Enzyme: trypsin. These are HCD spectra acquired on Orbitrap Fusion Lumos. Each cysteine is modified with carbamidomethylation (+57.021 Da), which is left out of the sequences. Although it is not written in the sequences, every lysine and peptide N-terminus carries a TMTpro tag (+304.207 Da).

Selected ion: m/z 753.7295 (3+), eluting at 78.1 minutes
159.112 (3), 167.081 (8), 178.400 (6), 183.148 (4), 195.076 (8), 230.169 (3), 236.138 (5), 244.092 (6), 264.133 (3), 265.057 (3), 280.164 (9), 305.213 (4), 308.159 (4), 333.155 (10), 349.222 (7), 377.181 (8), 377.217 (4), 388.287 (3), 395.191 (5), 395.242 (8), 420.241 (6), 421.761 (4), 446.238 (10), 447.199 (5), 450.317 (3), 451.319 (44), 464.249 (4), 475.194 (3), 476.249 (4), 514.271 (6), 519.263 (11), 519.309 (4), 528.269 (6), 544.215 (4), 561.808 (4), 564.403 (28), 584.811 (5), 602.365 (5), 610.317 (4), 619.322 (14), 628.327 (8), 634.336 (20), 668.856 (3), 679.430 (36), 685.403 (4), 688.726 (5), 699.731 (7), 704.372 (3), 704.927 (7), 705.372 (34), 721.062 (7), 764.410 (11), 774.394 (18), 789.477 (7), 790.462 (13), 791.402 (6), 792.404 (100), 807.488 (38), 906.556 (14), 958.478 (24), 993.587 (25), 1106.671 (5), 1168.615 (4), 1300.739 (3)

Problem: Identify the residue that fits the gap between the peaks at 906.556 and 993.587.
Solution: The difference is 87.031, which corresponds to serine (S), residue mass 87.032.

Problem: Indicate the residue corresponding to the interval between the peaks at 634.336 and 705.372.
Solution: Subtraction gives 71.036, which matches the residue mass of alanine (A) (71.037).

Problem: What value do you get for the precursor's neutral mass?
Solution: A neutral mass of 2258.167 Da follows from (m/z − 1.00728) × 3.

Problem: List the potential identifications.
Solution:
1. DVDASPS(ph)PLSVQDLK (near certain, 99%)

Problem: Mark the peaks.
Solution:
b5 792.404
y1 451.319
y4 807.488
y3 679.430
b4 705.372
y2 564.403
y6 993.587
b7-H3PO4 958.478
b3 634.336
b5-H2O 774.394
y5 906.556
y4-NH3 790.462
a5 764.410
y4-H2O²⁺ 395.242
y4-H2O 789.477
int QD 244.092
b1 420.241
y8²⁺ 602.365
y7 1106.671
b2 519.309
cleaved tag 305.213
y10-H3PO4²⁺ 685.403
b9-H3PO4 1168.615
int PS(ph)PL 475.194
int PS(ph) 265.057

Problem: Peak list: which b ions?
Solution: b1, b2, b3, b4 and b5.

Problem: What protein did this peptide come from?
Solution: SURP and G-patch domain-containing protein 1 (SUGP1, Q8IWZ8), residues 405 to 419.

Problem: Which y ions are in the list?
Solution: y1, y2, y3, y4, y5, y6, y7 and y8.